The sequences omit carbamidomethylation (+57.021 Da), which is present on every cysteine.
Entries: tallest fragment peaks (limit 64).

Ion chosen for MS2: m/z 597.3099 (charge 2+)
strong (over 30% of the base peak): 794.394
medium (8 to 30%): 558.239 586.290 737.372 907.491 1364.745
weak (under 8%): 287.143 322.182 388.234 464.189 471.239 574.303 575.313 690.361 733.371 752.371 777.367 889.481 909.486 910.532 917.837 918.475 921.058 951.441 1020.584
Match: (+42.01)-MLIPTHHFR, 95%
PTMs: acetylation on the N-terminus
Chemical formula: C55H84N16O12S
Calculated monoisotopic mass: 1192.6175 Da
Precursor error: -10.3 ppm
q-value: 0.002
Protein: Palmitoyltransferase ZDHHC3 (Zdhhc3, Q8R173)
Position in protein: 2-10
Precursor neutral mass: 1192.605 Da
Fragment ions: b2 = 287.143 | y2 = 322.182 | y6-17 = 777.367 | y6 = 794.394 | y7-18 = 889.481 | y7 = 907.491 | y8 = 1020.584

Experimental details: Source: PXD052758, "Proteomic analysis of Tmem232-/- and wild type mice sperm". Derived from Mus musculus. Recorded for this sample: material: sperm from caudal epididymis; time: 8 weeks old; multiplexed genotypes: Tmem232 knockout and wild type. Proteolysis: trypsin. Note that the instrument was timsTOF Pro. Processing: isotope clusters collapsed and converted to charge 1; other peaks left as measured.